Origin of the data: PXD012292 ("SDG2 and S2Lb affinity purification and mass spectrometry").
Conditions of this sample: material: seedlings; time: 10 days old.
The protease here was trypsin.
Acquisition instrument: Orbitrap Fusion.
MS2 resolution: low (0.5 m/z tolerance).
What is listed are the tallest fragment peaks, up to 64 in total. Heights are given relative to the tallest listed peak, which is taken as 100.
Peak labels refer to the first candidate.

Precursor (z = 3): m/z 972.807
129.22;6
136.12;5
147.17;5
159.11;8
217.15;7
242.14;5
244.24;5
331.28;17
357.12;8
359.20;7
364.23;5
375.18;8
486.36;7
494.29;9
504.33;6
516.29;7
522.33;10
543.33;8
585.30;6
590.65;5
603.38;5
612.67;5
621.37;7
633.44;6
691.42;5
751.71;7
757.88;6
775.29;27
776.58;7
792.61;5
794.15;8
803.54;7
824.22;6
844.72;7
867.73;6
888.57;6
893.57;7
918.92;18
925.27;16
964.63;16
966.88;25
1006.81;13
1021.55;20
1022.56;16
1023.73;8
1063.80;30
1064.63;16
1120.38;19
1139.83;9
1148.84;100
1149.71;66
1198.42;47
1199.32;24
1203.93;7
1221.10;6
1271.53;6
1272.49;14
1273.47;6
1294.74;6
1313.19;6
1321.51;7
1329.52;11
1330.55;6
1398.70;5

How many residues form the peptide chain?
A total of 26 residues.

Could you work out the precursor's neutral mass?
The m/z less the proton mass (1.00728), all multiplied by 3, is 2915.399 Da.

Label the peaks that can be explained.
147.17 y1; 331.28 y3; 543.33 y5; 1398.70 y12; 1006.81 y17^2+; 1063.80 y18^2+; 1120.38 y19^2+; 1148.84 y20^2+; 1198.42 y21^2+; 1329.52 y23^2+; 159.11 b2; 375.18 b4; 522.33 b5; 621.37 b6; 129.22 y1-H2O; 217.15 y2-NH3; 1139.83 y20-H2O^2+; 242.14 b3-H2O; 357.12 b4-H2O; 504.33 b5-H2O; 603.38 b6-H2O; 494.29 a5 or y13-H2O^3+; 925.27 y16^2+ or b17-H2O^2+; 966.88 precursor-H2O^3+; 136.12 imm Y

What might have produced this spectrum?
ASTDFVGLNYYTSVFSNHLEKPDPSK
Match probability: 99%